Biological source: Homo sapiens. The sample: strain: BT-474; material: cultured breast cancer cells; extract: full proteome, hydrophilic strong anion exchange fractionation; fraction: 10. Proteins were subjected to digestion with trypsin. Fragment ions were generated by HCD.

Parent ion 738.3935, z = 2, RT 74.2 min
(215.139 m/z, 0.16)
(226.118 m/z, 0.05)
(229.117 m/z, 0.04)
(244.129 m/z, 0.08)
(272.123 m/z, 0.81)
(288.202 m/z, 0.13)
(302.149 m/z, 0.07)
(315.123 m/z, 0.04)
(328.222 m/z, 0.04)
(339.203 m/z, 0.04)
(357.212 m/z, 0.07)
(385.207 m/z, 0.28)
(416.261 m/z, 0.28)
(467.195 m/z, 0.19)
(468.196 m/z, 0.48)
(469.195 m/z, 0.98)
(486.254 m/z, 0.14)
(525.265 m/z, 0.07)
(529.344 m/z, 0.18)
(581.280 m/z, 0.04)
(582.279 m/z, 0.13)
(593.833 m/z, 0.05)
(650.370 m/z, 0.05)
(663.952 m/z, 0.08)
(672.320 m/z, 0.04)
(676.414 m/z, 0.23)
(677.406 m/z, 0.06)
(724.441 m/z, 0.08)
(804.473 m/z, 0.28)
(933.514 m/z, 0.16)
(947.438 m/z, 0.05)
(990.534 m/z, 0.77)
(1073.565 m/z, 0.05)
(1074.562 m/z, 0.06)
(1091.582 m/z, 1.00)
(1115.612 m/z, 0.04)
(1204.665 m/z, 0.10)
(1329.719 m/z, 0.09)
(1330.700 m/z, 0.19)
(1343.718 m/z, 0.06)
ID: [+43.0058]-DLLTGEQFIQLR 99%
Theoretical neutral mass: 1474.7780 Da; Precursor mass error: -3.8 ppm; Share of listed intensity explained: 65%; Cleavages seen: 9 of 11; Protein's organism: Homo sapiens; Order taken from the database: D1-L2, L11-R12
Peak annotations:
- 215.139: int. LT
- 244.129: a2
- 272.123: b2
- 288.202: y2
- 328.222: int. LLT
- 357.212: a3
- 385.207: b3
- 416.261: y3
- 486.254: b4
- 525.265: b5-18
- 529.344: y4
- 593.833: y10-18^2
- 650.370: y11-18^2
- 672.320: b6
- 676.414: y5
- 804.473: y6
- 933.514: y7
- 947.438: b8
- 990.534: y8
- 1073.565: y9-18
- 1074.562: y9-17
- 1091.582: y9
- 1204.665: y10